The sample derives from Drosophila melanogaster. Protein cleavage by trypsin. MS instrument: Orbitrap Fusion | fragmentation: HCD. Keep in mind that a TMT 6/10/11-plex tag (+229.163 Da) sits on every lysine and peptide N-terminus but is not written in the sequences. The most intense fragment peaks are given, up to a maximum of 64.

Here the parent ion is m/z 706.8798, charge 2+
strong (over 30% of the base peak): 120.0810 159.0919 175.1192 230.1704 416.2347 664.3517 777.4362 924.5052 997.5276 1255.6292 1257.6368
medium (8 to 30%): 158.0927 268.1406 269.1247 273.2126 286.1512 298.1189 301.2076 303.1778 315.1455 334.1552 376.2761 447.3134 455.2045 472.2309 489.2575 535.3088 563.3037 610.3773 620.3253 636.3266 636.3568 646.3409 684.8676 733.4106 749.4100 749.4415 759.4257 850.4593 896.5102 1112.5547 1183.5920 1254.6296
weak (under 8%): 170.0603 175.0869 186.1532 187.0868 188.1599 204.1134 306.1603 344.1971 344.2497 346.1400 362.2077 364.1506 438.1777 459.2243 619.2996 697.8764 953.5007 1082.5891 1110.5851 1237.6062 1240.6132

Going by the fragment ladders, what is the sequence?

Precursor at m/z 706.8798 and 2+, hence neutral mass 1411.745 Da.

We read the y series from the C-terminus, starting from water plus a proton (19.018):
y1 175.1192: +156.1014 = R
y2 303.1778: +128.0586 = Q
y3 489.2575: +186.0797 = W
y4 636.3266: +147.0691 = F
y5 749.4100: +113.0834 = L/I
y6 850.4593: +101.0493 = T
y7 997.5276: +147.0683 = F
y8 1112.5547: +115.0271 = D
From the last y ion to the intact peptide (MH+): 300.20 = A with the terminal +229.16

b series, N-terminal end first, starting from the mass of a proton (1.007):
b1 301.2076: +300.2003 = A with the terminal +229.16
b2 416.2347: +115.0271 = D
b3 563.3037: +147.0690 = F
b4 664.3517: +101.0480 = T
b5 777.4362: +113.0845 = L/I
b6 924.5052: +147.0690 = F
b7 1110.5851: +186.0799 = W
Interval from the last b ion to the full peptide (MH+ less H2O): 284.16 = possibly Q + R (order not shown)

With a calculated mass of 1411.745 Da, ADFTLFWQR is the matched peptide. Note that the steps do not separate L from I.

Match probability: 99%
Peak identities: 777.4362 is b5; 664.3517 is b4; 416.2347 is b2; 230.1704 is cleaved tag; 997.5276 is y7; 924.5052 is b6; 159.0919 is imm(W); 175.1192 is y1; 120.0810 is imm(F); 563.3037 is b3; 286.1512 is y2-NH3; 896.5102 is a6; 301.2076 is b1; 749.4415 is a5; 273.2126 is a1; 646.3409 is b4-H2O; 1112.5547 is y8; 472.2309 is y3-NH3; 759.4257 is b5-H2O; 636.3266 is y4; 489.2575 is y3; 850.4593 is y6; 303.1778 is y2; 636.3568 is a4; 315.1455 is int(WQ); 334.1552 is int(FW); 749.4100 is y5; 158.0927 is y1-NH3; 535.3088 is a3; 1110.5851 is b7; 619.2996 is y4-NH3; 306.1603 is int(FW-CO); 364.1506 is int(DFT); 344.1971 is int(FTL-H2O); 346.1400 is int(DFT-H2O); 1082.5891 is a7; 697.8764 is parent-H2O^2+; 362.2077 is int(FTL)